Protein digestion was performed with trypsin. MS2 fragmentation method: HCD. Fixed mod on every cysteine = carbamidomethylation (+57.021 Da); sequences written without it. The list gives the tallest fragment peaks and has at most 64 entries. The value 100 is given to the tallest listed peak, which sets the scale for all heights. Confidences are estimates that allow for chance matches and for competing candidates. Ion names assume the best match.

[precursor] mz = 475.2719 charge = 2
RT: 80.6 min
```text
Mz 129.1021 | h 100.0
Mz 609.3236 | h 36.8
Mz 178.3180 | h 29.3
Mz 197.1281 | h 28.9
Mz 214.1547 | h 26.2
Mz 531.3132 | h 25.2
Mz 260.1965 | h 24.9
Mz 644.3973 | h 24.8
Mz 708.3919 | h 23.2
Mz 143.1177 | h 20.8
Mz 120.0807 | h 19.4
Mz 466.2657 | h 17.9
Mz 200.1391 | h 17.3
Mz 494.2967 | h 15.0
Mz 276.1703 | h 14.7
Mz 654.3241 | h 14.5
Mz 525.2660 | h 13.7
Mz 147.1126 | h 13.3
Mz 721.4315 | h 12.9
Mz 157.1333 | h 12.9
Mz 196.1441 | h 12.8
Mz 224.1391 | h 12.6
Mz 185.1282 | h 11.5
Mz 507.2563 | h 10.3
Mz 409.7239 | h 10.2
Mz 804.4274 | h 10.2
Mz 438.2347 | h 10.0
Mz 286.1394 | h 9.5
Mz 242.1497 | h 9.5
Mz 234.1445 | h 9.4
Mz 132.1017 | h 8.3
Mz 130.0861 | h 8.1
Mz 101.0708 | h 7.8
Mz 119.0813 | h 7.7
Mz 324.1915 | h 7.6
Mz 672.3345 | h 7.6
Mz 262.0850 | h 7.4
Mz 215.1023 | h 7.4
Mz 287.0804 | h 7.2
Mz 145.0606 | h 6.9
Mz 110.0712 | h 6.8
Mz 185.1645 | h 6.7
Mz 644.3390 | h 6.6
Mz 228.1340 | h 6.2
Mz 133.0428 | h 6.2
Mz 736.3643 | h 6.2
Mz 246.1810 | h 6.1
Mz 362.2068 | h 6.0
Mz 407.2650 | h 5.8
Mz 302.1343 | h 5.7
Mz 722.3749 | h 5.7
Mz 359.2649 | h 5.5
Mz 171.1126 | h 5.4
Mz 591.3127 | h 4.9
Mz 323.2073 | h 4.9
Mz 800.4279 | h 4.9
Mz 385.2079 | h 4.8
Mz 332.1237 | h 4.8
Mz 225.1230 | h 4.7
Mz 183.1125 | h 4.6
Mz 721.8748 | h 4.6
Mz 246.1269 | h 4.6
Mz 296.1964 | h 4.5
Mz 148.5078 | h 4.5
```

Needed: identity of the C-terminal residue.
Leucine or isoleucine, i.e. L/I.

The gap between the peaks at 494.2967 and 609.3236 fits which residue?
gap=115.0269; residue=aspartate (D); residue mass=115.0269

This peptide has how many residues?
The peptide is 8 residues long.

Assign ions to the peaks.
mz,ion
101.07,a1
120.08,F immonium
132.10,y1
214.15,a2
224.14,b2-H2O
225.12,b2-NH3
242.15,b2
260.20,y2
302.13,VDS internal
323.21,b3-H2O
324.19,b3-NH3
407.27,y3
409.72,b7++
438.23,b4-H2O
466.27,prec-H2O++
494.30,y4
525.27,b5-H2O
591.31,y5-H2O
609.32,y5
672.33,b6-H2O
708.39,y6
800.43,b7-H2O

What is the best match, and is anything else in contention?
1. QLVDSFKI (99%)

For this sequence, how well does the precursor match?
From the calculated m/z, 475.2713, an error of +1.3 ppm follows.